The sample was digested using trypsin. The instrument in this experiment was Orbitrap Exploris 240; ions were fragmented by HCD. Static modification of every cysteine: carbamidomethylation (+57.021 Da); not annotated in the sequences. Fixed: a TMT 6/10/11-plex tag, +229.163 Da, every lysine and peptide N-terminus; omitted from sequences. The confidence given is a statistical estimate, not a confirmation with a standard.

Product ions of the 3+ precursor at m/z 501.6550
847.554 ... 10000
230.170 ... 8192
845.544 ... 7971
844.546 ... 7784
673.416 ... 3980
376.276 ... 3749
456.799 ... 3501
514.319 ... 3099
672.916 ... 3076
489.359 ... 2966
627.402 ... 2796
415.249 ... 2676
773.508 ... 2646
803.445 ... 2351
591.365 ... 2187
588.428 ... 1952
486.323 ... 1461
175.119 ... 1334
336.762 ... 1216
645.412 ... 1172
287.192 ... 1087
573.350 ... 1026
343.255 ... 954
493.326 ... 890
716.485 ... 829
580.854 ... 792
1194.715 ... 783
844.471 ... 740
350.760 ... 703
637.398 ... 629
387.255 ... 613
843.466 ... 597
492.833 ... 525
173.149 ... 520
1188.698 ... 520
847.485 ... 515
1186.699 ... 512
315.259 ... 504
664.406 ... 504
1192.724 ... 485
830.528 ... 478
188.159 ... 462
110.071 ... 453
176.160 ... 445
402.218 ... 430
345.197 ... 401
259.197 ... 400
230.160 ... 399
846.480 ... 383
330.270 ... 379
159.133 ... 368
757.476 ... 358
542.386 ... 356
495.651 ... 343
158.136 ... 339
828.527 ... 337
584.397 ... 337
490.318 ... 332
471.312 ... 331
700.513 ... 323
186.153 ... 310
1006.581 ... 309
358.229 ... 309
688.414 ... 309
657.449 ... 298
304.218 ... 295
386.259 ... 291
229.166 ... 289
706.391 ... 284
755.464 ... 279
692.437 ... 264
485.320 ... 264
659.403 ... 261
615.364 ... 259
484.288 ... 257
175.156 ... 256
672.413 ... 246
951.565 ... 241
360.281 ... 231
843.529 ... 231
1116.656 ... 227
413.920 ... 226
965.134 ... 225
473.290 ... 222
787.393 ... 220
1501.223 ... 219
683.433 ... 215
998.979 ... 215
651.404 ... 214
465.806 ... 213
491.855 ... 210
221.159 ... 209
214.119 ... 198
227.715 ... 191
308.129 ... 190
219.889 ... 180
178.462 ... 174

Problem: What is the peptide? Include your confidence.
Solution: LKPDTNK [high, 99%]

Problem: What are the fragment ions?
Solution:
376.276	y_1
490.318	y_2
591.365	y_3
706.391	y_4
803.445	y_5
580.854	y_6++
343.255	b_1
700.513	b_2
350.760	b_2++
456.799	b_4++
473.290	y_2-NH3
573.350	y_3-H2O
315.259	a_1
495.651	p-H2O+++
230.170	cleaved tag

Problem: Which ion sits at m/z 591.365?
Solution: mz=591.365; ion=y_3; description=the last 3 residues (TNK), charge 1+

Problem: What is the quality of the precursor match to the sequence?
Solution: m/z (calc) = 501.6552; error = -0.3 ppm.